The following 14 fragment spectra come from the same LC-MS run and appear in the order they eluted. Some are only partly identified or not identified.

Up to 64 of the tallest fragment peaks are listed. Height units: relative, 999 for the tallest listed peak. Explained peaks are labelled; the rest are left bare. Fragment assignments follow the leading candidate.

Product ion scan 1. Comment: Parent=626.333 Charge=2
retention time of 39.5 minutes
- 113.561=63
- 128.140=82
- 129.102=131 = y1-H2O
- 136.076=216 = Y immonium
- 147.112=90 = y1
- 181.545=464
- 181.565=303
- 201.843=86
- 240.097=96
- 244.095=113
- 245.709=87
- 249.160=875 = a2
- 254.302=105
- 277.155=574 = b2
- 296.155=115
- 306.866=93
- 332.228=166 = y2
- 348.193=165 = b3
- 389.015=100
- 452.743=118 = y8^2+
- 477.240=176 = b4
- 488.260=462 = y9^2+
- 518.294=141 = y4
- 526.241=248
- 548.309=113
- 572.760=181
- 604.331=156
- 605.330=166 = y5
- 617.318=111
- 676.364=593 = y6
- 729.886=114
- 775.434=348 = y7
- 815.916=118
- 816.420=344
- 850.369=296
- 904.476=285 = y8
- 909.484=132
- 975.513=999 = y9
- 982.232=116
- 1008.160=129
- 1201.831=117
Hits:
1) YLAEVASGEK[Carbamidomethyl]K [favoured, 75%]
Observed mass: 1250.651 Da

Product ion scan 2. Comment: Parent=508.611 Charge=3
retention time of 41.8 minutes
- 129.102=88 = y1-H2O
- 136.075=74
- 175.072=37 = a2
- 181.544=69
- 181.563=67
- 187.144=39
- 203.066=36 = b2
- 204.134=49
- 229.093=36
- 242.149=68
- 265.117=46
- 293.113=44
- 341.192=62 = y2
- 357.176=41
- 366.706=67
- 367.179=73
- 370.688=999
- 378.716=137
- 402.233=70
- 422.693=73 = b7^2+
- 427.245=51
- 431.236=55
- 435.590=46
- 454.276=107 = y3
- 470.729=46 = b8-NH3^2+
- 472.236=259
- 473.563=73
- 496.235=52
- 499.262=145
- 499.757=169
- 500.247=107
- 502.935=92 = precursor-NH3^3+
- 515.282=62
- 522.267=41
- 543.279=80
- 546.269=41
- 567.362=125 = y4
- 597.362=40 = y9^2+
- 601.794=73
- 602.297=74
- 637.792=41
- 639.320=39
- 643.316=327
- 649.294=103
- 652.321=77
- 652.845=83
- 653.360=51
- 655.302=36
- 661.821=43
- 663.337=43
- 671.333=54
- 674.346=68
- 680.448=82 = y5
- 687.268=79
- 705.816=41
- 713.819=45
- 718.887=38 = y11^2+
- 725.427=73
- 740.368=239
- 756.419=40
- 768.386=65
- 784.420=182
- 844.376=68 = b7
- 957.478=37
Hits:
1) SDQKQEQLLLH[Carbamidomethyl]K [outside chance, 25%]
2) SDQKQEQLLLHK[Carbamidomethyl] [outside chance, 15%]
Observed mass: 1522.811 Da

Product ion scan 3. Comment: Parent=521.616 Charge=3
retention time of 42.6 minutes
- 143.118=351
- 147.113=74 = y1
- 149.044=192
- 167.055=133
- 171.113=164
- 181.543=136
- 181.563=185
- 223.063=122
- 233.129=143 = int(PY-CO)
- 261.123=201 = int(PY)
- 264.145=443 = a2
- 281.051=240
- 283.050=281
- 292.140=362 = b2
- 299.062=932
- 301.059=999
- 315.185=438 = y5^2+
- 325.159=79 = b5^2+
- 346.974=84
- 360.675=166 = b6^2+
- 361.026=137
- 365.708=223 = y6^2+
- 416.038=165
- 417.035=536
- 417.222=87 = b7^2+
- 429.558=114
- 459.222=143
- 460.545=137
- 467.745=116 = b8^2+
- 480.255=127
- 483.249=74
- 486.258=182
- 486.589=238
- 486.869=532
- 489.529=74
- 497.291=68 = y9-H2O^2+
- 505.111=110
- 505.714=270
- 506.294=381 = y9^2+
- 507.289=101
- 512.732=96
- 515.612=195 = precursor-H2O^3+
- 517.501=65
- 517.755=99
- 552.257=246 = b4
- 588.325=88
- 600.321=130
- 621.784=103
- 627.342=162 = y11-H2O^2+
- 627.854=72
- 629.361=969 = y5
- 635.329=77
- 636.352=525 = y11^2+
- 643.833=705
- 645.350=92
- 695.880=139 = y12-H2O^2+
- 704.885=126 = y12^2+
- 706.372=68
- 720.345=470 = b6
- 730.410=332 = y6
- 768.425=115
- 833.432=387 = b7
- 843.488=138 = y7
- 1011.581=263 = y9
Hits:
1) [Carbamidomethyl]-PHPYPALTPEQKK [favoured, 65%]
2) PH[Carbamidomethyl]PYPALTPEQKK [outside chance, 20%]
Observed mass: 1561.826 Da

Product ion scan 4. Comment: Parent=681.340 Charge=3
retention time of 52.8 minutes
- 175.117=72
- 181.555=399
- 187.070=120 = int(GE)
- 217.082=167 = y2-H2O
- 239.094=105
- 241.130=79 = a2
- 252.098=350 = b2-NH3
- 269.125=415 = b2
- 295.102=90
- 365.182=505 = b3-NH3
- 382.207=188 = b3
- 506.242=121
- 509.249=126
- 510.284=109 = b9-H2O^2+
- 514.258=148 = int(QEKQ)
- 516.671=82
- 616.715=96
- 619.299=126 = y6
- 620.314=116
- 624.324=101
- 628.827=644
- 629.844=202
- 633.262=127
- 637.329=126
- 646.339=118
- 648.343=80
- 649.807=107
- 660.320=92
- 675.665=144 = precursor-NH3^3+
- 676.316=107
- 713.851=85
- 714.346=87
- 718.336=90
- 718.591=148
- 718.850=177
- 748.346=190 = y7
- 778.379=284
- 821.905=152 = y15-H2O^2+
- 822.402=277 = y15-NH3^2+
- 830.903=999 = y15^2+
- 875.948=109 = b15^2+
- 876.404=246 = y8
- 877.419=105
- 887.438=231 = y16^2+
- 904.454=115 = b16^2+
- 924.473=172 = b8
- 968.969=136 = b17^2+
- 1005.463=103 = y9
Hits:
1) [Carbamidomethyl]-NPLPSKETIEQEKQAGES [uncertain, 50%]
Observed mass: 2040.998 Da

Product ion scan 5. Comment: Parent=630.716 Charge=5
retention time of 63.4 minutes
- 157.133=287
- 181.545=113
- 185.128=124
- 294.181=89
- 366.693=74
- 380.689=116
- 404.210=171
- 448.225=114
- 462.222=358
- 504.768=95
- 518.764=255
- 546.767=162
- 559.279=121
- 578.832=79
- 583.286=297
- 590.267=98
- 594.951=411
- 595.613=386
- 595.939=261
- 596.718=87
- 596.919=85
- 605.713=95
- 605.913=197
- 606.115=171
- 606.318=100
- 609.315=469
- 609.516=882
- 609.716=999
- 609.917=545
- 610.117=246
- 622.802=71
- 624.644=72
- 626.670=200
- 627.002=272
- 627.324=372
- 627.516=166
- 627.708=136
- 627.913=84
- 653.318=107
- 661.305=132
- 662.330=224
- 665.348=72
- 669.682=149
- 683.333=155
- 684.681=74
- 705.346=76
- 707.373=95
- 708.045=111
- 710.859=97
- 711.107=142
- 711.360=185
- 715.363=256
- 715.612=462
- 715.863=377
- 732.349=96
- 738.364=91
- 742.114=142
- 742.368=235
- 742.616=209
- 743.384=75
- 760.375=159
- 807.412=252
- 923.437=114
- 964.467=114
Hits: no reliable match
Observed mass: 3148.544 Da

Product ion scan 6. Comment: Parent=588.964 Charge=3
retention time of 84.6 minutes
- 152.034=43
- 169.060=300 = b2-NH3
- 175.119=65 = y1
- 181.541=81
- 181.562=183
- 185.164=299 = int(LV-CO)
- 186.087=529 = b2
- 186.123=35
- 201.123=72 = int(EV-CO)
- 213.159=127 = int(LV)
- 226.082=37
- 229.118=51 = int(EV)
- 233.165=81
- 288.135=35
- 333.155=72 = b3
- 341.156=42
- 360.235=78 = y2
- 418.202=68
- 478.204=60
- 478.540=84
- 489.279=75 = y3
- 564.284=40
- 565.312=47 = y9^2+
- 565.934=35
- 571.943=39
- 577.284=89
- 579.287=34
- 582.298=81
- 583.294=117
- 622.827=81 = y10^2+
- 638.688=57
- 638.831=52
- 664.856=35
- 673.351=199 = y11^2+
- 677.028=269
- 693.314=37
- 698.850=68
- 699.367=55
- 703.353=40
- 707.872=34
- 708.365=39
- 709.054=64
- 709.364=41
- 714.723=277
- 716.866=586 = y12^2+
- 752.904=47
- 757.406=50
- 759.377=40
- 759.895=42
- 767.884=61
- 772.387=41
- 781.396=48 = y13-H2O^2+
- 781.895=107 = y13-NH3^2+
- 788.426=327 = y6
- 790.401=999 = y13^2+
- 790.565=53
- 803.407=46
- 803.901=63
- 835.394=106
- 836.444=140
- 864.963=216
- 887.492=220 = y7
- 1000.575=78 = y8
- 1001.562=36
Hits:
1) GQFSTDELVAEVEK[Carbamidomethyl]R [favoured, 75%]
Observed mass: 1763.870 Da

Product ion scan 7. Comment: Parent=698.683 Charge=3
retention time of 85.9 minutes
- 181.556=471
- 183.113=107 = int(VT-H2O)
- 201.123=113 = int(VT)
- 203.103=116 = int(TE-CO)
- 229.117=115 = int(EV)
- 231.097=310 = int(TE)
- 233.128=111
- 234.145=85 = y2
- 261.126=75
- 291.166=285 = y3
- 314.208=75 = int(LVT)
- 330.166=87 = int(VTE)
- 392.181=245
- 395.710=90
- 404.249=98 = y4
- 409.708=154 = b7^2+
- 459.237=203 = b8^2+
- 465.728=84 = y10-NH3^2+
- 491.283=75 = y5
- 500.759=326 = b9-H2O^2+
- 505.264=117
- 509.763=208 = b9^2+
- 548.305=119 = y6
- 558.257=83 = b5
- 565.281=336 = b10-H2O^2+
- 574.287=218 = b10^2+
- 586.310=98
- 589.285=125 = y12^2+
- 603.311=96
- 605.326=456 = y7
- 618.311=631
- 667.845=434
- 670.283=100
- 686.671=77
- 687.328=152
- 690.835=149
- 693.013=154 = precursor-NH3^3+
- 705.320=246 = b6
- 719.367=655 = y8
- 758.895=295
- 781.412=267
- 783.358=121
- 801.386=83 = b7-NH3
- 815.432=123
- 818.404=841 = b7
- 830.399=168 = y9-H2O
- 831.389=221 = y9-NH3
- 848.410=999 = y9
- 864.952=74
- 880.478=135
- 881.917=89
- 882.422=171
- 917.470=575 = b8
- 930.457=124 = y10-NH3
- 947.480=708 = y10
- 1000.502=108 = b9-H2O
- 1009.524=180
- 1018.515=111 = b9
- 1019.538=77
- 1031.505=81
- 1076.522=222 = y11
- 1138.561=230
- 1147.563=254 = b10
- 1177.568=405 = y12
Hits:
1) EK[Carbamidomethyl]GADFLVTEVENGGSLGSK [uncertain, 40%]
2) E[Carbamidomethyl]KGADFLVTEVENGGSLGSK [outside chance, 15%]
3) EKGAD[Carbamidomethyl]FLVTEVENGGSLGSK [outside chance, 15%]
Observed mass: 2093.027 Da

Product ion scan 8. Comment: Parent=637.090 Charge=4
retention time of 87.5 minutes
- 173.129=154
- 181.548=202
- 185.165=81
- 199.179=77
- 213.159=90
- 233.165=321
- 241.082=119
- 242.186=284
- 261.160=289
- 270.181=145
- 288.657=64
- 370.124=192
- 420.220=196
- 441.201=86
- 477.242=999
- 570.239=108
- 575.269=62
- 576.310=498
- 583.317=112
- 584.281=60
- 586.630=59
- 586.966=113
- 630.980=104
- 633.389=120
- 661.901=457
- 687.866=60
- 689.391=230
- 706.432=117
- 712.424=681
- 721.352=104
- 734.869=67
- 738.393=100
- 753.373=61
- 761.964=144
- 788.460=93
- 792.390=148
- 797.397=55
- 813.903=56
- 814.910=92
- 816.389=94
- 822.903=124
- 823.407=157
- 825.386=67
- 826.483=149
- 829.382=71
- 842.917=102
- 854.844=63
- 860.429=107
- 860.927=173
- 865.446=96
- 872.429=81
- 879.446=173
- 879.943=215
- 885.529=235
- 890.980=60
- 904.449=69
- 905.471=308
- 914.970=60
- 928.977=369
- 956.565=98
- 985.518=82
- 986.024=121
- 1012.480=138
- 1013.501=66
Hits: no reliable match
Observed mass: 2544.331 Da

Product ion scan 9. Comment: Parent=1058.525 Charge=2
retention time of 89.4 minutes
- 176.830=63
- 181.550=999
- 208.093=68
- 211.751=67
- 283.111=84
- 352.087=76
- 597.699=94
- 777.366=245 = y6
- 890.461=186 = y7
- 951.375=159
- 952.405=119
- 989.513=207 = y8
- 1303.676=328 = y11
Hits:
1) VENQENVSNLVIDDTE[Carbamidomethyl]LK [outside chance, 15%]
2) VENQENVSNLVIDD[Carbamidomethyl]TELK [outside chance, 10%]
3) VENQENVSNLVID[Carbamidomethyl]DTELK [outside chance, 10%]
Observed mass: 2115.035 Da

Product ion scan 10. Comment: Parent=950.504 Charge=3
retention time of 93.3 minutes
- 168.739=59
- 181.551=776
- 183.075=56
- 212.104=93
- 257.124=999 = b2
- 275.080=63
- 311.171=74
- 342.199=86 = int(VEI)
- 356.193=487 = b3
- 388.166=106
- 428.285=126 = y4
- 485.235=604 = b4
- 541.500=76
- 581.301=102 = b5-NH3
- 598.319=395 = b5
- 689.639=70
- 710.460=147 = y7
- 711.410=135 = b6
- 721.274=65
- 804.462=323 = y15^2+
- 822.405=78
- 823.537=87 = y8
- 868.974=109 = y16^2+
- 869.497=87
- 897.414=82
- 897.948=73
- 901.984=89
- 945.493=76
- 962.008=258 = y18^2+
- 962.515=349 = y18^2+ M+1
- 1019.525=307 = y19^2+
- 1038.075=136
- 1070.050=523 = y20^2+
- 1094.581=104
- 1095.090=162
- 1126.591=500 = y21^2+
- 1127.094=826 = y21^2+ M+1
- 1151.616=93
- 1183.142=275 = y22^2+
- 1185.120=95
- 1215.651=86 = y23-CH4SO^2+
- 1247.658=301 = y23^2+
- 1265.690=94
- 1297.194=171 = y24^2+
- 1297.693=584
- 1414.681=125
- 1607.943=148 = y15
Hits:
1) [Carbamidomethyl]-AQVEIITDGEEPAEM[Oxidation]IQVLGPKPALK [outside chance, 35%]
Observed mass: 2848.490 Da

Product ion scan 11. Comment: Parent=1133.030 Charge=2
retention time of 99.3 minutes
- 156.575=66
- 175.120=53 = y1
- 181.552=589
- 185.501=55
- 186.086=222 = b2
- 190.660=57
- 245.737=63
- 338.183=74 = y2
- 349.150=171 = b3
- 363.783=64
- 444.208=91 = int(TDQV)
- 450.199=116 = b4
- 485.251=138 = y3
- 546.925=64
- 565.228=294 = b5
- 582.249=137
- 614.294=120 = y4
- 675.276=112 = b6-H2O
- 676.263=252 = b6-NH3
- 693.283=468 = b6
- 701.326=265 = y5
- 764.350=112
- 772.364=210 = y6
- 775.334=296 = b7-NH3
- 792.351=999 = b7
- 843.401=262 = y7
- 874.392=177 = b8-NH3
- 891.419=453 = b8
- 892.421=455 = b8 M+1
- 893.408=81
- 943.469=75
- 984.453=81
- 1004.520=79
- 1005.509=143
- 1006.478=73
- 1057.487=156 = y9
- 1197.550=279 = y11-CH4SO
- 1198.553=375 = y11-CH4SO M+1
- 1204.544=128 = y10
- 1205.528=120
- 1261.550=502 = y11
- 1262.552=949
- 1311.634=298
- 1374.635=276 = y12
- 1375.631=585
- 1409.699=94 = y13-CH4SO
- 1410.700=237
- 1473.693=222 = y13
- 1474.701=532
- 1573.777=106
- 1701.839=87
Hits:
1) [Carbamidomethyl]-AGYTDQVVIGM[Oxidation]DVAASEFYR [uncertain, 60%]
Observed mass: 2264.045 Da

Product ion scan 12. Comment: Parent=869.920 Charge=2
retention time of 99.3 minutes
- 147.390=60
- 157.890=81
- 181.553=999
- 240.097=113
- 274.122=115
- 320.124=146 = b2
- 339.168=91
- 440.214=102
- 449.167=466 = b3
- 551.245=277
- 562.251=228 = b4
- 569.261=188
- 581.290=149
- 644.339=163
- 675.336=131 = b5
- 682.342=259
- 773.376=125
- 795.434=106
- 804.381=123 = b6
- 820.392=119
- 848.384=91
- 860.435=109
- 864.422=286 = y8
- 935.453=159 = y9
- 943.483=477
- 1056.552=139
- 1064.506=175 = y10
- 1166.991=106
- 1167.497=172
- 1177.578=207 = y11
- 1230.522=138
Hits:
1) [Carbamidomethyl]-FDEILEASDGIM[Oxidation]VAR [outside chance, 35%]
Observed mass: 1737.825 Da

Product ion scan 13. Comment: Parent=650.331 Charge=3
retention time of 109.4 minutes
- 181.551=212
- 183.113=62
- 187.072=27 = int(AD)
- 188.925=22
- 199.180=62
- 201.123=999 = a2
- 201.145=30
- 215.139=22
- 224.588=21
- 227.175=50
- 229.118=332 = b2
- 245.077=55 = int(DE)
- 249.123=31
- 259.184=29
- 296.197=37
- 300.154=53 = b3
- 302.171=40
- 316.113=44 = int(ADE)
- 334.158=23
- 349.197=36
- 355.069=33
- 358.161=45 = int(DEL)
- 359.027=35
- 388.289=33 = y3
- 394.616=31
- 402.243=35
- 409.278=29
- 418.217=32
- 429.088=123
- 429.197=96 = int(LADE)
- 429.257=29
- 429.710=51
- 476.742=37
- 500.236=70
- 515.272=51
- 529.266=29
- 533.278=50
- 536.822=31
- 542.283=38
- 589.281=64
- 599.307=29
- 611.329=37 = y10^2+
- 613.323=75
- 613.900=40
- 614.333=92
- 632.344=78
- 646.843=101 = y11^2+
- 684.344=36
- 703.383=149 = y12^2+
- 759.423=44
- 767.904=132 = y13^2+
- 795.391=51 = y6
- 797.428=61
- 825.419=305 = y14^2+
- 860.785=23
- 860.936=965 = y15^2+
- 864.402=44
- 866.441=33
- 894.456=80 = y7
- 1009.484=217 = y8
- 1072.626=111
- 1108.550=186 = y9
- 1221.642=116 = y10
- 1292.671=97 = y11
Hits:
1) DLADELALVDVM[Dioxidation]EDKLK [probable, 85%]
Cleavages seen: 11 of 16
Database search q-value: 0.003
Protein match: L-lactate dehydrogenase A chain (Ldha, P06151)
Observed mass: 1947.971 Da

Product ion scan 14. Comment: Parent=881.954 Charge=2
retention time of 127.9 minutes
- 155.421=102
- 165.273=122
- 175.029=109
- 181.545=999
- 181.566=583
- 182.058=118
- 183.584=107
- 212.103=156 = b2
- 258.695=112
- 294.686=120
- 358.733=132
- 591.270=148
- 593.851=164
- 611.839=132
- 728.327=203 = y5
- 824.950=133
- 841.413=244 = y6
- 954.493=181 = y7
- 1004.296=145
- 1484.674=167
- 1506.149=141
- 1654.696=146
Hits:
1) NPELQNLLLDD[Carbamidomethyl]FFK [outside chance, 20%]
2) NPELQNLLLD[Carbamidomethyl]DFFK [outside chance, 20%]
Observed mass: 1761.893 Da

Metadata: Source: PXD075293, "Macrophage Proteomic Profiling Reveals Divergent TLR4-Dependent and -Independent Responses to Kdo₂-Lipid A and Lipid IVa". Species of origin: Mus musculus. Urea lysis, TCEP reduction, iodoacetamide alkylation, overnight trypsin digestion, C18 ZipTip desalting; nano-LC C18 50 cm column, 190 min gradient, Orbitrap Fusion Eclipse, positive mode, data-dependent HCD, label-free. Proteins were proteolysed with trypsin. Peptide fragmentation: HCD.